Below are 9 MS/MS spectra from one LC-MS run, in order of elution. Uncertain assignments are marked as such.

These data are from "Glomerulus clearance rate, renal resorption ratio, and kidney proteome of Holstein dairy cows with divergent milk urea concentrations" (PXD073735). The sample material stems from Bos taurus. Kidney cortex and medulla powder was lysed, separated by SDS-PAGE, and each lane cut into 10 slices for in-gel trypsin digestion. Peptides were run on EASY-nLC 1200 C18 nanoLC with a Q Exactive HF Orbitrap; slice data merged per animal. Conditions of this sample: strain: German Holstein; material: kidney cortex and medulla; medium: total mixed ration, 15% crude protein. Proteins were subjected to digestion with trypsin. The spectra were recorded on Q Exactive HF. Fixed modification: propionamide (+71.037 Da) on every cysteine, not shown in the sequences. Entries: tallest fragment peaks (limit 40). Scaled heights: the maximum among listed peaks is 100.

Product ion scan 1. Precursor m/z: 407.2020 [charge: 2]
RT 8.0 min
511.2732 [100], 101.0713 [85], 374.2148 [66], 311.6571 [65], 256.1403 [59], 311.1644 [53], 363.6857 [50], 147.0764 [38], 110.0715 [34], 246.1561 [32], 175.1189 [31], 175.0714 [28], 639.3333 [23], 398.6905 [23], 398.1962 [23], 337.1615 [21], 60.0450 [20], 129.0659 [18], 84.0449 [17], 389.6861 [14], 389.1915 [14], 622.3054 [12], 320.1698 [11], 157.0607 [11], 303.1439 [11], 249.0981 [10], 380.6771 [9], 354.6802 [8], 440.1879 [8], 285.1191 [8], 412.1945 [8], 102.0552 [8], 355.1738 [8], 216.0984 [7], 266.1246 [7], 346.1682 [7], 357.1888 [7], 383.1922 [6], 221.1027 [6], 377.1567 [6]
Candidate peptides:
* QHQSSAR, probability 25%
Measured neutral mass: 812.389 Da
Marked peaks:
ion	m/z
a(1)	101.07
immonium H	110.07
y(2)	246.16
y(1)	175.12
precursor-NH3^2+	398.69
precursor-H2O^2+	398.20
immonium S	60.05
immonium Q-NH3	84.04
b(2)-NH3	249.10
internal HQSS	440.19
b(2)	266.12
b(3)-NH3	377.16

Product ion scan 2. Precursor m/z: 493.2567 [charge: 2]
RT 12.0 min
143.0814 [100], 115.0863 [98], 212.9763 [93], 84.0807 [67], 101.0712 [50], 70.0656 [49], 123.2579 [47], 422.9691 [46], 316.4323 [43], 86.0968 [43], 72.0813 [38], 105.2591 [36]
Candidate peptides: unassigned
Measured neutral mass: 984.499 Da

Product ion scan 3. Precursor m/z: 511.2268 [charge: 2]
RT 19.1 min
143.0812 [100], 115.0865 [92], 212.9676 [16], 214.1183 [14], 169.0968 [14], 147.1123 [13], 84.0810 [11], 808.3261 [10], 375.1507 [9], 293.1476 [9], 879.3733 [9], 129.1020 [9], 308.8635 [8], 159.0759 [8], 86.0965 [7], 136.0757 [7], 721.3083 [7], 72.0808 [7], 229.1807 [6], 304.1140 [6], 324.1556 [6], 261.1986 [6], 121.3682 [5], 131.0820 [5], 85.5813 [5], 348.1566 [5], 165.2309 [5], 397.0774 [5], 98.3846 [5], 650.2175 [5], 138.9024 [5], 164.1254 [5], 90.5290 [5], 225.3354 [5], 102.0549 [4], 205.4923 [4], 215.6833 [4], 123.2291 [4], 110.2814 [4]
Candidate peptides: unidentified
Measured neutral mass: 1020.439 Da

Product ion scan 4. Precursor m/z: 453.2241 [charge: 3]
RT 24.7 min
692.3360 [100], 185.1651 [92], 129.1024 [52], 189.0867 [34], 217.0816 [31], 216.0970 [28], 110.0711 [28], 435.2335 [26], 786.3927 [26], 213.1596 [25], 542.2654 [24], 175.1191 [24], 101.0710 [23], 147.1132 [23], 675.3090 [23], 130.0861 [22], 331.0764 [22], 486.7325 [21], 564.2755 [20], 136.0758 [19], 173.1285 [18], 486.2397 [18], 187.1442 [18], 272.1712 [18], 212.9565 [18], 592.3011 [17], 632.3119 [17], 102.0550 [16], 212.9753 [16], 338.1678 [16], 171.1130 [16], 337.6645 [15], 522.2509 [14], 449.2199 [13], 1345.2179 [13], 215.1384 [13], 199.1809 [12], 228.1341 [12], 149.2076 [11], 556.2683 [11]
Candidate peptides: no confident match
Measured neutral mass: 1356.650 Da

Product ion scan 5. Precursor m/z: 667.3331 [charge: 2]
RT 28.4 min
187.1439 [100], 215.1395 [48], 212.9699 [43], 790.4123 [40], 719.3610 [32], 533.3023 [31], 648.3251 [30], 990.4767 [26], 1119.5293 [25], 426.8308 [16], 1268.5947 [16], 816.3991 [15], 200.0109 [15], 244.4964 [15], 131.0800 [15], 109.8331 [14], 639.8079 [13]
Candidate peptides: unidentified
Measured neutral mass: 1332.652 Da

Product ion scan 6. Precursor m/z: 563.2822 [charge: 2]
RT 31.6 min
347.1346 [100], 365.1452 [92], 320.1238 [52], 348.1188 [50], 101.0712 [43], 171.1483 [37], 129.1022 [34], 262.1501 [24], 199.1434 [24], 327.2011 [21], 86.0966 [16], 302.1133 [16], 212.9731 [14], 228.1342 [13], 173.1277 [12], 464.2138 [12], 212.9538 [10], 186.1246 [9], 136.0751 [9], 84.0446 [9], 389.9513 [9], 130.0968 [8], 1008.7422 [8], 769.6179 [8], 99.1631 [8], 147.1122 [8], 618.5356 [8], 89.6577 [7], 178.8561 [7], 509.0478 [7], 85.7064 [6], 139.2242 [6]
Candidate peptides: none found
Measured neutral mass: 1124.550 Da

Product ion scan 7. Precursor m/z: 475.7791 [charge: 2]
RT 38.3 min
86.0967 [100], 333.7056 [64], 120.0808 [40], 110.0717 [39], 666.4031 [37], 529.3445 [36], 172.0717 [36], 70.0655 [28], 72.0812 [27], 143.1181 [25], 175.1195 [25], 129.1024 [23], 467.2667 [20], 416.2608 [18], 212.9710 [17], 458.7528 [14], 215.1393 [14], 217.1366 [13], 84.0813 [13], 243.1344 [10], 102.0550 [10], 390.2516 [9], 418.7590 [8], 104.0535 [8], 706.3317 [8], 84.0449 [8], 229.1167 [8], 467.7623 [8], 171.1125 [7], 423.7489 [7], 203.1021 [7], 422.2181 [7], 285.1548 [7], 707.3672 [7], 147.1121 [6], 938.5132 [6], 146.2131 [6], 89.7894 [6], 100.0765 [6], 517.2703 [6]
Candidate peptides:
* NGIHLQLR, probability 95%
Calculated mass: 949.5457 Da; Precursor mass error: -2.2 ppm; Cleavages seen: 6 of 7; Measured neutral mass: 949.544 Da
Marked peaks:
ion	m/z
immonium L/I	86.10
y(5)^2+	333.71
immonium H	110.07
y(5)	666.40
y(4)	529.34
b(2)	172.07
internal GI-CO	143.12
y(1)	175.12
precursor-NH3^2+	467.27
y(3)	416.26
y(6)^2+	390.25
y(7)^2+	418.76
immonium Q-NH3	84.04
internal GI	171.11
b(4)	422.22
b(3)	285.15

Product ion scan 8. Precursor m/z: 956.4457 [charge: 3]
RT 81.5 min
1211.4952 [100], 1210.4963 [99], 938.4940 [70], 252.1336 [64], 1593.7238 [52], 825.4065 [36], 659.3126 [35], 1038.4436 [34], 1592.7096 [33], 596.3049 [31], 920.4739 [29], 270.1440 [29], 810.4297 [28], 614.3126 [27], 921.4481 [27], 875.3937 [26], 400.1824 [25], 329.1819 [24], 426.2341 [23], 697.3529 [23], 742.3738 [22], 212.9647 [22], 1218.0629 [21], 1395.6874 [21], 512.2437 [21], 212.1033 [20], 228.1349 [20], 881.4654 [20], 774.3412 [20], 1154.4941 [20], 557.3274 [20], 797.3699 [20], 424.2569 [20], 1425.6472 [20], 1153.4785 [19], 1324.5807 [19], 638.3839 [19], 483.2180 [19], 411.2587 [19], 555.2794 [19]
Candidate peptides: no reliable match
Measured neutral mass: 2866.315 Da
Seems to contain ions of: AFTSQASATMYLPATIGDYTDFYSSR, charge 3, m/z 955.44; its peaks: y(4) 512.24, y(5) 659.31, y(6) 774.34, y(7) 875.39, y(9) 1153.48, y(10) 1210.50

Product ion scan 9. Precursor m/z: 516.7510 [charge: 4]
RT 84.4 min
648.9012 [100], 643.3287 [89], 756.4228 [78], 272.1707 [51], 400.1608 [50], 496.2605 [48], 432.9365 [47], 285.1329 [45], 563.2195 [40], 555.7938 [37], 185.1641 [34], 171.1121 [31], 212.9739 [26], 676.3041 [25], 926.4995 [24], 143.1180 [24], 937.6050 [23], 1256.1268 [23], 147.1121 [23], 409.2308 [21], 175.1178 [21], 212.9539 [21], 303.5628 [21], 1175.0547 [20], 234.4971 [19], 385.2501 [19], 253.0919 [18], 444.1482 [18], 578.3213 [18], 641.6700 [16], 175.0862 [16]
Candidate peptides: unknown
Measured neutral mass: 2062.975 Da